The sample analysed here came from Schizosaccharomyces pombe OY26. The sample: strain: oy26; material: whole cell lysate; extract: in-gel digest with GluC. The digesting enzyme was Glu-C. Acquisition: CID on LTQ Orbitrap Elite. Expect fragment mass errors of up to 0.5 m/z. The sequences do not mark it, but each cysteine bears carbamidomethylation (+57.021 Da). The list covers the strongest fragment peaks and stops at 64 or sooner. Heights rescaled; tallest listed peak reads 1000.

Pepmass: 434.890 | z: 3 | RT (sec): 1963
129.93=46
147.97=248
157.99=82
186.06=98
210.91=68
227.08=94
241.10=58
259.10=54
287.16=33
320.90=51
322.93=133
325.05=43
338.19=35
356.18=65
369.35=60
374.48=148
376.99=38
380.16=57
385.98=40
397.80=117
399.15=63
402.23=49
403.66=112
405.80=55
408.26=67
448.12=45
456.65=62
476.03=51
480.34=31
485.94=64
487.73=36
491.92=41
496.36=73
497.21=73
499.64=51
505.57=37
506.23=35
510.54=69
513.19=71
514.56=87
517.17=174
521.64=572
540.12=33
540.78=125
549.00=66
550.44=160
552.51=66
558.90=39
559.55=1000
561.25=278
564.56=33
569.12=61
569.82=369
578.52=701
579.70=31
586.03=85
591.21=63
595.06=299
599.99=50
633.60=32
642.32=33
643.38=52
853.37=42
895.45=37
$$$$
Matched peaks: 147.97 -> y(1), 374.48 -> y(3), 559.55 -> y(10) 2+, 595.06 -> y(11) 2+, 186.06 -> b(2), 578.52 -> b(11) 2+, 550.44 -> y(10)-H2O 2+, 586.03 -> y(11)-H2O 2+, 496.36 -> b(5)-H2O, 157.99 -> a(2)
Rank 1: NATKVEKSAPEE
Confidence in the match: 0.99
PTMs: none | Calculated monoisotopic mass: 1301.6463 Da | Matched intensity: 41% | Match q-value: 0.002 | Precursor neutral mass: 1301.648 Da | Order not fixed by the main ion series: T3-A9, P10-E11